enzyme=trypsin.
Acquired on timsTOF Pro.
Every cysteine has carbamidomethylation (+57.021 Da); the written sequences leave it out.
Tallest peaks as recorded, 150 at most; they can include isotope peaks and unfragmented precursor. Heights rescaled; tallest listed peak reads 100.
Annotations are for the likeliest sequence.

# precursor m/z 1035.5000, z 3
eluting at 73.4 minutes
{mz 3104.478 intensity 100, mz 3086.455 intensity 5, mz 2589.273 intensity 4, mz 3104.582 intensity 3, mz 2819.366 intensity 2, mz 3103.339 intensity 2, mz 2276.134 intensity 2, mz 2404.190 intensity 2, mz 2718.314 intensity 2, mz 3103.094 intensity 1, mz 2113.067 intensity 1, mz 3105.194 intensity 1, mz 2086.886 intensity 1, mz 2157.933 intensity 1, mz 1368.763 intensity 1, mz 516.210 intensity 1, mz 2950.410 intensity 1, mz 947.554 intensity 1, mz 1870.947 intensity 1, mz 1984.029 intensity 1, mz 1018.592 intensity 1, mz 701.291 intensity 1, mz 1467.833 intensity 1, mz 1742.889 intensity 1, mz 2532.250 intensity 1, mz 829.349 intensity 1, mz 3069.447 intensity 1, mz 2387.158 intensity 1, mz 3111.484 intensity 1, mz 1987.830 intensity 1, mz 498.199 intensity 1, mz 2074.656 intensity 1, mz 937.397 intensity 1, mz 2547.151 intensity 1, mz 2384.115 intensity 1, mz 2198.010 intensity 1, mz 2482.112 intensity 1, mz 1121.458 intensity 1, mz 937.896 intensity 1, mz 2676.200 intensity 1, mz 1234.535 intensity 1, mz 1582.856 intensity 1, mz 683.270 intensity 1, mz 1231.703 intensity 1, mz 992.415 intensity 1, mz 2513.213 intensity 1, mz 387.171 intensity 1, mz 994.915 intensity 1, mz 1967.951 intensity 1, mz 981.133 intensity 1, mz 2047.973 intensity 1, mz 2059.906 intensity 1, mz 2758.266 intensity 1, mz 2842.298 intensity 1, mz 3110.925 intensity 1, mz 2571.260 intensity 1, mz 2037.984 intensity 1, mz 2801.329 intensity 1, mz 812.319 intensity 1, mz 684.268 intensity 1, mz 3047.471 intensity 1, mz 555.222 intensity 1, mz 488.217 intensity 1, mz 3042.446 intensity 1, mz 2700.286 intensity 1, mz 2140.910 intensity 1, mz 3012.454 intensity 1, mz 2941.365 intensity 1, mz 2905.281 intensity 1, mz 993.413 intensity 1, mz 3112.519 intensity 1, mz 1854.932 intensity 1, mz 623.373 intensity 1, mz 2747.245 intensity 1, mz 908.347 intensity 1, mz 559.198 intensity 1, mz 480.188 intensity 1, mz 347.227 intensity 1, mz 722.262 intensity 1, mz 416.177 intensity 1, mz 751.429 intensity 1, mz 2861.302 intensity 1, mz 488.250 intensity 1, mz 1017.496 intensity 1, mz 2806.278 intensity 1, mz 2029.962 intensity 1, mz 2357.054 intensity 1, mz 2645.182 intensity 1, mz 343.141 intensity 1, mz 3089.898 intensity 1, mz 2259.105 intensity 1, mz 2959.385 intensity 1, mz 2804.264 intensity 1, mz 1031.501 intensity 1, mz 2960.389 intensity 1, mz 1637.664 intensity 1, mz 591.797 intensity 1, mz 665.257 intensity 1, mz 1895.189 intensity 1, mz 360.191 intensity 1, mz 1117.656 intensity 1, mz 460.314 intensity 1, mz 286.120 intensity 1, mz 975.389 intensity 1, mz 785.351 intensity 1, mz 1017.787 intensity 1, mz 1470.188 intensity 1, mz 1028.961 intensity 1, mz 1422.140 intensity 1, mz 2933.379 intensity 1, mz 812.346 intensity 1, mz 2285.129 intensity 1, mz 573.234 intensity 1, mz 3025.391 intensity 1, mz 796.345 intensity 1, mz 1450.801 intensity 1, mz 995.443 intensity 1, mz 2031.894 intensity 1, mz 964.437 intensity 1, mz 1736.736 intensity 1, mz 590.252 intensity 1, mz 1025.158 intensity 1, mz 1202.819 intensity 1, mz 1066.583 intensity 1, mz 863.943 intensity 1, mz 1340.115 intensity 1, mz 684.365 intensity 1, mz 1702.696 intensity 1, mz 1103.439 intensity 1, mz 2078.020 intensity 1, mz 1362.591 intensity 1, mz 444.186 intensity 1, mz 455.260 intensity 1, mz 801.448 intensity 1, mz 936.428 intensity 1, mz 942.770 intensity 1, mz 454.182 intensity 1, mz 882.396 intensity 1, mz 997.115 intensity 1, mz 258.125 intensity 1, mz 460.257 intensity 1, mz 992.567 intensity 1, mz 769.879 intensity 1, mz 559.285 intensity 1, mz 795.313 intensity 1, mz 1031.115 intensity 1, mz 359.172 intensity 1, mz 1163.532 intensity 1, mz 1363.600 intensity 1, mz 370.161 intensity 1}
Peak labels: y_3 (347.227); y_4 (460.314); y_5 (623.373); y_6 (751.429); y_8 (947.554); y_9 (1018.592); y_10 (1117.656); y_11 (1231.703); y_12 (1368.763); y_13 (1467.833); y_14 (1582.856); y_15 (1742.889); y_16 (1870.947); y_17 (1984.029); y_18 (2113.067); y_19 (2276.134); y_20 (2404.190); y_21 (2532.250); y_22 (2589.273); y_23 (2718.314); y_24 (2819.366); y_25 (2950.410); y_26 (3047.471); b_3 (286.120); b_4 (387.171); b_5 (516.210); b_6 (573.234); b_7 (701.291); b_8 (829.349); b_9 (992.415); b_10 (1121.458); b_11 (1234.535); b_12 (1362.591); b_14 (1637.664); b_15 (1736.736); b_16 2+ (937.397); b_17 (1987.830); b_18 (2086.886); b_19 (2157.933); b_22 (2482.112); b_23 (2645.182); b_24 (2758.266); y_13-NH3 (1450.801); y_19-NH3 (2259.105); y_20-NH3 (2387.158); y_22-H2O (2571.260); y_23-H2O (2700.286); y_24-H2O (2801.329); y_25-NH3 (2933.379); b_5-H2O (498.199); b_6-H2O (555.222); b_8-NH3 (812.319); b_9-NH3 (975.389); b_10-H2O (1103.439); b_19-NH3 (2140.910); b_25-NH3 (2842.298); b_26-NH3 (2941.365); a_3 (258.125); a_4 (359.172); a_5 (488.217); precursor (3104.478); b_16 2+ iso1 (937.896); b_9 iso1 (993.413); b_12 iso1 (1363.600)
Possible peptides:
- GPMTEGQQYELQCDVHNVAPVQYLTVK: 90%
Mods: only the fixed ones; Chemical formula: C135H210N36O44S2; Calculated monoisotopic mass: 3103.4743 Da; Bonds covered: 23 of 26; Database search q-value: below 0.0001; Neutral mass: 3103.478 Da; Residues whose order the peaks leave open: P20-V21, T25-K27